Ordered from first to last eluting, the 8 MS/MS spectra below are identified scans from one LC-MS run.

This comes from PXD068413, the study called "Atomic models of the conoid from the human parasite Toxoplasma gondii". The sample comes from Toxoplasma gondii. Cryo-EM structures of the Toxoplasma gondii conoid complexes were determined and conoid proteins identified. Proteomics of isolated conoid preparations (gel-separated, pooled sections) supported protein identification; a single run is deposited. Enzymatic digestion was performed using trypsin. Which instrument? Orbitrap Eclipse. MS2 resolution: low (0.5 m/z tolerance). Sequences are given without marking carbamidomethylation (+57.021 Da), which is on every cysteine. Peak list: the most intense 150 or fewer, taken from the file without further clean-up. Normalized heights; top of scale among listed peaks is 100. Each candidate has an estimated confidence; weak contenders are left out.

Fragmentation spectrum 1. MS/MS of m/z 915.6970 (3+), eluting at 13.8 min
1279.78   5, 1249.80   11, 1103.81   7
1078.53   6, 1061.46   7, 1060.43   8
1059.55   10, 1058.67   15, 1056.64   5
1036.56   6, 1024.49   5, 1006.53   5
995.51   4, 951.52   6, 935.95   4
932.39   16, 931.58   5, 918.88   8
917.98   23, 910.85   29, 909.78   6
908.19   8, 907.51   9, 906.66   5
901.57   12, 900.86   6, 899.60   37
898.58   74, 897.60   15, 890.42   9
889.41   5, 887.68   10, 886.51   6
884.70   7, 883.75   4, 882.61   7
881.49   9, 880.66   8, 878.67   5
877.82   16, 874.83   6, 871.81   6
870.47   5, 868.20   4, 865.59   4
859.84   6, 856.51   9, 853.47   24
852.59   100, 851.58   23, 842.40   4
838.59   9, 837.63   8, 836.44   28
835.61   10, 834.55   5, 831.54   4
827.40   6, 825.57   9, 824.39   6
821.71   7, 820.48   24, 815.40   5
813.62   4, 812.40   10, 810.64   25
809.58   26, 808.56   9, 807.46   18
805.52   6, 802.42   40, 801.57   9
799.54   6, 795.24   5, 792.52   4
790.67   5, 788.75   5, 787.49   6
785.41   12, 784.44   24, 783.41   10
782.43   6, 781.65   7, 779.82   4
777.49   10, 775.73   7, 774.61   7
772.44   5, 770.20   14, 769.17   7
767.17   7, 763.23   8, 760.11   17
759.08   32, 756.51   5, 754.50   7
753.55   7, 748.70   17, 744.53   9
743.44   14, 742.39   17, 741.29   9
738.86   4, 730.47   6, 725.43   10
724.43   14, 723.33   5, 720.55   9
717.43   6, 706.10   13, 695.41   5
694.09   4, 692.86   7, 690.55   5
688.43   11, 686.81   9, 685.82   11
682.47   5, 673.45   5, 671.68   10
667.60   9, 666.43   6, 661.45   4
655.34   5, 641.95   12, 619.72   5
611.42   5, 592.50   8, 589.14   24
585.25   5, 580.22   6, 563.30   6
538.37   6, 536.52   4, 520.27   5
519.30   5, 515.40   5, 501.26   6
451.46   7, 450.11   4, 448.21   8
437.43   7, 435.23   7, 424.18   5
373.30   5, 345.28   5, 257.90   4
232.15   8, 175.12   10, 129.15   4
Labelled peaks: 175.12 = y1 | 232.15 = y2 | 448.21 = y4 | 723.33 = y6 | 820.48 = y7 | 1078.53 = y9 | 580.22 = b5 | 795.24 = b7 | 898.58 = b16++ | 802.42 = y7-H2O | 932.39 = y8-NH3 | 688.43 = b13-H2O++ | 825.57 = b15-H2O++ | 777.49 = b14++ or b7-H2O
Potential peptides:
1. QQGEHSKEEDAGPCNEEPCDTDGR (near certain)
Theoretical neutral mass: 2744.0675 Da
Residues the ladder does not order: Q1-H5, S6-K7, E8-N15, C19-D20, T21-D22

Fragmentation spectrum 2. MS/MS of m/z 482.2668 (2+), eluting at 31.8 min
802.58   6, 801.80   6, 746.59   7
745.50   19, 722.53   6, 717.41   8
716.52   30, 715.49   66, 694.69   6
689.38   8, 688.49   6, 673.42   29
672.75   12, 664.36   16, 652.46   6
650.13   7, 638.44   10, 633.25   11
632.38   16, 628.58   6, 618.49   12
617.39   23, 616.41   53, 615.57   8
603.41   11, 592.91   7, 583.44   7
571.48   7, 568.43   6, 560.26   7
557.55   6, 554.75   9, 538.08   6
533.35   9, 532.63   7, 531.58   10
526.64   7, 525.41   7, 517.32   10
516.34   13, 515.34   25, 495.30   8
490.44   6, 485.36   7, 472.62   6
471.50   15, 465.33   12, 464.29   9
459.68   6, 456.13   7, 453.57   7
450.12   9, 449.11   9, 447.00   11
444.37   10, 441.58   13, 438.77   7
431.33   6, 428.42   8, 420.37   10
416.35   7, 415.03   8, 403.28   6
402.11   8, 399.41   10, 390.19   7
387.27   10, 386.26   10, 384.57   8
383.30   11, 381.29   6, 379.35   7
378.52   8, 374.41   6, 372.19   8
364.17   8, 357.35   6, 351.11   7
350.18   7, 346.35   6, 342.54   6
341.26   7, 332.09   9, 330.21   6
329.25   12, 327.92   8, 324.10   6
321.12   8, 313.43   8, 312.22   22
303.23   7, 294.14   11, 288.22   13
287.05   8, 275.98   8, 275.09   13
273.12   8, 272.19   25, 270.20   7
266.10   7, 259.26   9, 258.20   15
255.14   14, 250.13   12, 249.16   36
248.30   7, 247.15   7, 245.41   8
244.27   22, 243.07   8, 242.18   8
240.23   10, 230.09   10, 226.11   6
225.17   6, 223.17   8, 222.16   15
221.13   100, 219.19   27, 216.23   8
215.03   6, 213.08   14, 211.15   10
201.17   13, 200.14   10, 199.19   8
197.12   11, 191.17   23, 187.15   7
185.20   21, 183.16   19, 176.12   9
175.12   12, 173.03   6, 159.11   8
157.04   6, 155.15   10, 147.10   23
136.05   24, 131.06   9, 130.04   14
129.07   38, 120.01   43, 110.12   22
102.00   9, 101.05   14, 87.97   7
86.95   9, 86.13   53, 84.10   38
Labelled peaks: 175.12 = y1 | 272.19 = y2 | 329.25 = y3 | 515.34 = y5 | 616.41 = y6 | 715.49 = y7 | 249.16 = b2 | 255.14 = y2-NH3 | 312.22 = y3-NH3 | 431.33 = b4-H2O | 221.13 = a2 | 120.01 = F immonium | 716.52 = y7 13C
Potential peptides:
1. TFVTSVGPR (near certain)
Theoretical neutral mass: 962.5185 Da
Residues the ladder does not order: T1-F2, S5-V6

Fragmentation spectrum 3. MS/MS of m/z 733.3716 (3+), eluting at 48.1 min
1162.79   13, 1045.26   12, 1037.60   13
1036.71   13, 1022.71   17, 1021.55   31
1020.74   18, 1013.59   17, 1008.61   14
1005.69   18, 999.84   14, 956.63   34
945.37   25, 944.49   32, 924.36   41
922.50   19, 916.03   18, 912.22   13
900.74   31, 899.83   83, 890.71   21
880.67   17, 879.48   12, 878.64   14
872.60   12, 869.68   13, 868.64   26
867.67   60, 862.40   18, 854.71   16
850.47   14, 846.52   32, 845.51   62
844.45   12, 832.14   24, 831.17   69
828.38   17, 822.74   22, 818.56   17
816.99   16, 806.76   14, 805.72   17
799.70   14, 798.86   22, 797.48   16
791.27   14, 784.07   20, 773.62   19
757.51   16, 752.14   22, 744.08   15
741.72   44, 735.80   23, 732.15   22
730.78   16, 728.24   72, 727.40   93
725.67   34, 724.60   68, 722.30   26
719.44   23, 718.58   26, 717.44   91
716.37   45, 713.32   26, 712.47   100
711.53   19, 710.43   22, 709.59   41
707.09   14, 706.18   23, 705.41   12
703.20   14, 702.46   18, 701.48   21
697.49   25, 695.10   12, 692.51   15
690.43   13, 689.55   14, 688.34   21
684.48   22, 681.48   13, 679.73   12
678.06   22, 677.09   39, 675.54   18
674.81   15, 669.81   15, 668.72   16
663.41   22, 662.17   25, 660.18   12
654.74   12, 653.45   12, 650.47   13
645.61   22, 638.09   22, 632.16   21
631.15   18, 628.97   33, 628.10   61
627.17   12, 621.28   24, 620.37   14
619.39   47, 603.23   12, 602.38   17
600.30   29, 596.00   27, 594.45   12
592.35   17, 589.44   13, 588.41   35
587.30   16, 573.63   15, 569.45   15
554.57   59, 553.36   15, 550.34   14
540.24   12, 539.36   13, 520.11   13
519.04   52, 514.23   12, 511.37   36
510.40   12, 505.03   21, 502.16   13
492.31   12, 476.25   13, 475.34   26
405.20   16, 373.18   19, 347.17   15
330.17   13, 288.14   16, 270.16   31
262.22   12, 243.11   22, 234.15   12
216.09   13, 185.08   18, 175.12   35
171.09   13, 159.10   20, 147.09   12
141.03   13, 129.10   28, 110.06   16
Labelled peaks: 175.12 = y1 | 347.17 = y3 | 475.34 = y4 | 588.41 = y5 | 717.44 = y6 | 845.51 = y7 | 944.49 = y8 | 773.62 = y13++ | 831.17 = y14++ | 899.83 = y15++ | 1020.74 = y17++ | 159.10 = b2 | 288.14 = b3 | 653.45 = b6 | 519.04 = b9++ | 628.10 = b11++ | 741.72 = b13++ | 554.57 = b10++ or y14+++ | 727.40 = precursor-H2O+++ | 110.06 = H immonium | 589.44 = y5 13C | 718.58 = y6 13C | 846.52 = y7 13C
Potential peptides:
1. ASELHDRVQAM[Oxidation]VQELQATR (near certain)
Theoretical neutral mass: 2197.0910 Da
Residues the ladder does not order: A1-S2, R7-Q9, A10-M11, A17-T18

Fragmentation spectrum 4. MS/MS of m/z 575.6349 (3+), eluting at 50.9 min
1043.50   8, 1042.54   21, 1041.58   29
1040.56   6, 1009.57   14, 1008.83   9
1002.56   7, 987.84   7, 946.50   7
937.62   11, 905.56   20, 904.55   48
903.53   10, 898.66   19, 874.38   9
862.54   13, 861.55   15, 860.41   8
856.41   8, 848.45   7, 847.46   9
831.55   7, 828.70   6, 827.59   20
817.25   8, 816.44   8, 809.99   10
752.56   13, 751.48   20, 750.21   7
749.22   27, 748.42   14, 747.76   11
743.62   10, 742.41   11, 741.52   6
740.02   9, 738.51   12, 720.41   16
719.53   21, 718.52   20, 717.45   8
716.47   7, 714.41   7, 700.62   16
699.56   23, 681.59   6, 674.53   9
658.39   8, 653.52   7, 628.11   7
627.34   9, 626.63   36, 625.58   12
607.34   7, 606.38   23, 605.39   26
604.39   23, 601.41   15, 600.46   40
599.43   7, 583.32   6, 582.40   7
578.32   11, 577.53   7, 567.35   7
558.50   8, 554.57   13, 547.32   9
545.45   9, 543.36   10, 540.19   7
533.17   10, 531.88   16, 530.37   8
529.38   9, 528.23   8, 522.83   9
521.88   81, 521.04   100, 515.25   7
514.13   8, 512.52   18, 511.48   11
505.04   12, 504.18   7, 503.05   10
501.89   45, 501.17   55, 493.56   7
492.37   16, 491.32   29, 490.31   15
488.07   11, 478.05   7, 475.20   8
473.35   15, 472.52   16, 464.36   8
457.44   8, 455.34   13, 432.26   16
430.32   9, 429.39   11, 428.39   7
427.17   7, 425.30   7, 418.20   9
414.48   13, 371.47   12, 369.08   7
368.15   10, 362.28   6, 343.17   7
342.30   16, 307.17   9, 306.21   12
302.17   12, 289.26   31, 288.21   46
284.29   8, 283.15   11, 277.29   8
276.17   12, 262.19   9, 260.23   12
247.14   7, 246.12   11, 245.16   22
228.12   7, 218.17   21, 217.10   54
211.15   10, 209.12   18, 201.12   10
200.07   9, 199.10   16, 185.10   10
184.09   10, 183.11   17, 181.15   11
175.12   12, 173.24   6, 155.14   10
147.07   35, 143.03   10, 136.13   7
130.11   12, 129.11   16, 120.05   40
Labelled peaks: 147.07 = y1 | 262.19 = y2 | 491.32 = y4 | 604.39 = y5 | 751.48 = y6 | 529.38 = b5 | 600.46 = b6 | 699.56 = b7 | 827.59 = b8 | 414.48 = b8++ | 488.07 = b9++ | 245.16 = y2-NH3 | 582.40 = b6-H2O | 120.05 = F immonium | 601.41 = b6 13C | 828.70 = b8 13C
Potential peptides:
1. KVAETAVQM[Oxidation]FITQDK (near certain)
Theoretical neutral mass: 1723.8815 Da
Residues the ladder does not order: K1-T5, T12-Q13

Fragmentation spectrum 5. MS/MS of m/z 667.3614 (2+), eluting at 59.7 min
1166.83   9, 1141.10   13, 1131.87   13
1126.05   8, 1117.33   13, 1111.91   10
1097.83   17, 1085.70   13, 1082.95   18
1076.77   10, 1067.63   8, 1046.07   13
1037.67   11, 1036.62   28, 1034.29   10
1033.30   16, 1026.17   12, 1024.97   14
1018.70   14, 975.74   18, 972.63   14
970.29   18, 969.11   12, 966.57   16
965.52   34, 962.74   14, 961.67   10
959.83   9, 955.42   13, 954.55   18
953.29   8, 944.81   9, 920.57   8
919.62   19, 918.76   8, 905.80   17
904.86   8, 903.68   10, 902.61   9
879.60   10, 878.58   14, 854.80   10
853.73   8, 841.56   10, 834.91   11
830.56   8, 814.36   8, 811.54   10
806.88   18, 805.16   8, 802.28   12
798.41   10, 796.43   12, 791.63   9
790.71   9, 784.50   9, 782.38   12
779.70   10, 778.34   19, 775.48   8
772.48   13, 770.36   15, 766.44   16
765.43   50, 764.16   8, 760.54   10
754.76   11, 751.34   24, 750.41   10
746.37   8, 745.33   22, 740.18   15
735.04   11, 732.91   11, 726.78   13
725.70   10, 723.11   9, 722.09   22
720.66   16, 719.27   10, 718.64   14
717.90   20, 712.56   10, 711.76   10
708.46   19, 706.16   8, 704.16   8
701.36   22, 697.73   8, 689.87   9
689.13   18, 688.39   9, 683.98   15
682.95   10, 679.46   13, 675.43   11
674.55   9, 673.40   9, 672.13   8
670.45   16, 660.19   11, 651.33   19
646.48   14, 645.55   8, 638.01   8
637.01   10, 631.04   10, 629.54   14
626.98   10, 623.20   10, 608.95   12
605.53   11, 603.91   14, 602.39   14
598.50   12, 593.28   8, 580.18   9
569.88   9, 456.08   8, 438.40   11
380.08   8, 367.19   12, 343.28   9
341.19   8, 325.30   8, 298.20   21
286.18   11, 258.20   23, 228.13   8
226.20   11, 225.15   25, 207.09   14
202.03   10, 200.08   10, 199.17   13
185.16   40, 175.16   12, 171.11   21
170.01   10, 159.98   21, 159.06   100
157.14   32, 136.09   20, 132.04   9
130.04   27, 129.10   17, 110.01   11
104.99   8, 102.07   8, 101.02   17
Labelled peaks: 175.16 = y1 | 593.28 = y5 | 708.46 = y6 | 765.43 = y7 | 878.58 = y8 | 965.52 = y9 | 1036.62 = y10 | 185.16 = b2 | 298.20 = b3 | 228.13 = y2-H2O | 438.40 = b5-H2O | 157.14 = a2 or y1-H2O | 766.44 = y7 13C | 879.60 = y8 13C | 966.57 = y9 13C | 1037.67 = y10 13C
Potential peptides:
1. AIIASLGDM[Oxidation]SLAR (near certain)
Theoretical neutral mass: 1332.7071 Da
Residues the ladder does not order: A1-I2, M9-A12

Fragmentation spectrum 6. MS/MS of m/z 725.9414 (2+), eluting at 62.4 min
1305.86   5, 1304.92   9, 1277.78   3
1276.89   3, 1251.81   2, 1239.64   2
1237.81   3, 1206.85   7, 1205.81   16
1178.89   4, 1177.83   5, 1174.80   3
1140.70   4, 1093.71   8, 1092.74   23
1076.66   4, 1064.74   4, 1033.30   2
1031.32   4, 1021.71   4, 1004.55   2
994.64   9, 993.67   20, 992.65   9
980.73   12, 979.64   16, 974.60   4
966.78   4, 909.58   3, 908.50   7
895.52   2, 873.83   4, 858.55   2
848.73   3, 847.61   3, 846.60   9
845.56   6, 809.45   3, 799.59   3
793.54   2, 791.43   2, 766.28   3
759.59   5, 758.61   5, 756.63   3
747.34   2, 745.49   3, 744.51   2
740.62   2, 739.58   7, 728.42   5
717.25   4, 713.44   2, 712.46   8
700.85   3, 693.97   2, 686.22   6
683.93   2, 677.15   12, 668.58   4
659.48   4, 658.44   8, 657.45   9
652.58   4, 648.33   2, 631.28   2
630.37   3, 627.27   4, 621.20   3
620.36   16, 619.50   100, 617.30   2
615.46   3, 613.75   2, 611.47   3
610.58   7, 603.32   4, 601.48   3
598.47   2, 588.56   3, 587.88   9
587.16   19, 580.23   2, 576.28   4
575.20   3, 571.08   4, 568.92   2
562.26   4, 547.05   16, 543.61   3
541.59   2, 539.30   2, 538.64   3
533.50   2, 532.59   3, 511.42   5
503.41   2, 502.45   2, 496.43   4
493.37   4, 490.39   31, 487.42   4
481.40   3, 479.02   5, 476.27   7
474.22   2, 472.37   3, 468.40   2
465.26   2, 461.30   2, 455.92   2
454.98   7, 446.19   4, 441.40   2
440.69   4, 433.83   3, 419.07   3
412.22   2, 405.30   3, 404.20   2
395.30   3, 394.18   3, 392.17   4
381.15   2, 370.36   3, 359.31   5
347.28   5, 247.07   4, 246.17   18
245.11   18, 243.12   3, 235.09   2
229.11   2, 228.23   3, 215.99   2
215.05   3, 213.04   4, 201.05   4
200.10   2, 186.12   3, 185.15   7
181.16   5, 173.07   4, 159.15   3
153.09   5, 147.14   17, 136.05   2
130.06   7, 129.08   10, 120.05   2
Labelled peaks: 147.14 = y1 | 246.17 = y2 | 359.31 = y3 | 472.37 = y4 | 739.58 = y7 | 441.40 = b5 | 712.46 = b7 | 809.45 = b8 | 908.50 = b9 | 979.64 = b10 | 490.39 = b10++ | 1092.74 = b11 | 547.05 = b11++ | 1205.81 = b12 | 1304.92 = b13 | 992.65 = y9-H2O | 993.67 = y9-NH3 | 713.44 = b7 13C | 740.62 = y7 13C | 909.58 = b9 13C | 980.73 = b10 13C | 994.64 = y9-NH3 13C | 1093.71 = b11 13C | 1206.85 = b12 13C | 1305.86 = b13 13C
Potential peptides:
1. AALNARDPVALLVK (near certain)
Theoretical neutral mass: 1449.8667 Da
Residues the ladder does not order: A1-A5, R6-D7

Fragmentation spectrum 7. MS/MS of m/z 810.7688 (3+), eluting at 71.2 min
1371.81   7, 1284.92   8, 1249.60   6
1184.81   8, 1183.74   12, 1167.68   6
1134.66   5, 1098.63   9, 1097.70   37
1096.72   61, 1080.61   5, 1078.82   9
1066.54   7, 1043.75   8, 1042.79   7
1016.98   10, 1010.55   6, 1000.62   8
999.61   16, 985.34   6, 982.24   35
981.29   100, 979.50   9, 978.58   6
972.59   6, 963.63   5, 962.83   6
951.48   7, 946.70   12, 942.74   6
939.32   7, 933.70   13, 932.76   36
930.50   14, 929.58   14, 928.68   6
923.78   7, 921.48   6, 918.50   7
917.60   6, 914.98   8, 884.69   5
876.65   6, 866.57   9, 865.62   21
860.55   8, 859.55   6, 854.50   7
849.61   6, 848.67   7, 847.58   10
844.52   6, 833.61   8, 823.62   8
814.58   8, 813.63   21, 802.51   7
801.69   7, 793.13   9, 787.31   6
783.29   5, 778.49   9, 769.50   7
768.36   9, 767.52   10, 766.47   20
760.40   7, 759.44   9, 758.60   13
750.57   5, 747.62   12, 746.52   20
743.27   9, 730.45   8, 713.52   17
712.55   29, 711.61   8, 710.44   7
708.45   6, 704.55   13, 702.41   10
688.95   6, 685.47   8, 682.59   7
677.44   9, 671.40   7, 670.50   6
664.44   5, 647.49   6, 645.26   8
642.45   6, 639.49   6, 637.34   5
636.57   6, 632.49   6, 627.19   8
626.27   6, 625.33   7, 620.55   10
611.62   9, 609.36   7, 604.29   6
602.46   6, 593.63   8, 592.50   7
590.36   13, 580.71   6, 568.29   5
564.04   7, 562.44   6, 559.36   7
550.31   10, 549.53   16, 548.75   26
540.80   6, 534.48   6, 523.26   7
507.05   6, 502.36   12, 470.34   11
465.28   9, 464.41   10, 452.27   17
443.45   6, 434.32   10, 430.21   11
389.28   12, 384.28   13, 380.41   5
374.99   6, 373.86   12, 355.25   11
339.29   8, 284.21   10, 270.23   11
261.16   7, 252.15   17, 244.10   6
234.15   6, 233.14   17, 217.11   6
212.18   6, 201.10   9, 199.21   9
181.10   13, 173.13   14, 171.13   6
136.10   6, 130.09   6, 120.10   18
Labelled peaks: 389.28 = y4 | 502.36 = y5 | 712.55 = y7 | 813.63 = y8 | 942.74 = y9 | 999.61 = y10 | 1096.72 = y11 | 1183.74 = y12 | 592.50 = y12++ | 1284.92 = y13 | 1371.81 = y14 | 743.27 = y15++ | 932.76 = y19++ | 981.29 = y20++ | 1016.98 = y21++ | 201.10 = b2 | 470.34 = b5 | 664.44 = b7 | 946.70 = b10 | 1078.82 = b23++ | 452.27 = b5-H2O | 929.58 = b10-NH3 | 173.13 = a2 | 270.23 = a3 | 713.52 = y7 13C | 814.58 = y8 13C | 1000.62 = y10 13C | 1097.70 = y11 13C | 1184.81 = y12 13C
Potential peptides:
1. SLPTAPPPGQLSTSPGETPILGGQK (near certain)
Theoretical neutral mass: 2429.2802 Da
Residues the ladder does not order: S1-L2, P3-T4, P8-Q10, P19-I20, Q24-K25

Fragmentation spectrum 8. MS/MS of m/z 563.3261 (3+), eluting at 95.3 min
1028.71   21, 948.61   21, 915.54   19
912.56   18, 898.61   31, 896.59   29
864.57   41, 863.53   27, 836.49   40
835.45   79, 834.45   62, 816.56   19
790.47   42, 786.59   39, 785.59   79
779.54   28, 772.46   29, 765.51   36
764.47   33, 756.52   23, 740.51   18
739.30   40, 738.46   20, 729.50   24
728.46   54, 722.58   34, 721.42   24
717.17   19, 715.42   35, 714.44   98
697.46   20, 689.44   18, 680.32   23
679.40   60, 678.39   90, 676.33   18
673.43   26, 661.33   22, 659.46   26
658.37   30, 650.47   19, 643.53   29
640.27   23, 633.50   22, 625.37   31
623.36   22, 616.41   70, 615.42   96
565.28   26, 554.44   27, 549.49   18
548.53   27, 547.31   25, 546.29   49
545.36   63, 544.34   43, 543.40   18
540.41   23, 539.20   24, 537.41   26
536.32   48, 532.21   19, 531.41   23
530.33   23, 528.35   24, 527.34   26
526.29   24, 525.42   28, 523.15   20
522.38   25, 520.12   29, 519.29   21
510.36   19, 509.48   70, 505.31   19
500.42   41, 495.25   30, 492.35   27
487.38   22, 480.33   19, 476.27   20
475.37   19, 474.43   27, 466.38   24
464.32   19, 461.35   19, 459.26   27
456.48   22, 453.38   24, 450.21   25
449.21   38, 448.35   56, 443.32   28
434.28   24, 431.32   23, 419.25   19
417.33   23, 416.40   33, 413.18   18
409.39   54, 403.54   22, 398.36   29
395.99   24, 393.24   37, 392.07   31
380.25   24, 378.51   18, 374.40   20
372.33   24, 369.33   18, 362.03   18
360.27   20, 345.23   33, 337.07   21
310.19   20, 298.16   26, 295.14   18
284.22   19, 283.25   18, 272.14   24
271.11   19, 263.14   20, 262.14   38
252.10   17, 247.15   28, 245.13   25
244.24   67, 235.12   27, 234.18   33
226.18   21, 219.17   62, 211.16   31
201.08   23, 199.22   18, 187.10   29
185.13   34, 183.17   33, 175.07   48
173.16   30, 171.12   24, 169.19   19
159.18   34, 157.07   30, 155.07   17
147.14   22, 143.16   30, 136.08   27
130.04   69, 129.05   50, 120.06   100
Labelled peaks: 147.14 = y1 | 244.24 = y2 | 345.23 = y3 | 416.40 = y4 | 544.34 = y5 | 615.42 = y6 | 714.44 = y7 | 785.59 = y8 | 393.24 = y8++ | 898.61 = y9 | 721.42 = y14++ | 247.15 = b2 | 360.27 = b3 | 461.35 = b4 | 790.47 = b7 | 226.18 = y2-H2O | 527.34 = y5-NH3 | 697.46 = y7-NH3 | 530.33 = b5-H2O | 772.46 = b7-H2O | 219.17 = a2 | 443.32 = b4-H2O or b8-H2O++ | 120.06 = F immonium | 715.42 = y7 13C | 786.59 = y8 13C
Potential peptides:
1. FVLTSIELAVAQATPK (near certain)
Theoretical neutral mass: 1686.9556 Da
Residues the ladder does not order: F1-V2, S5-E7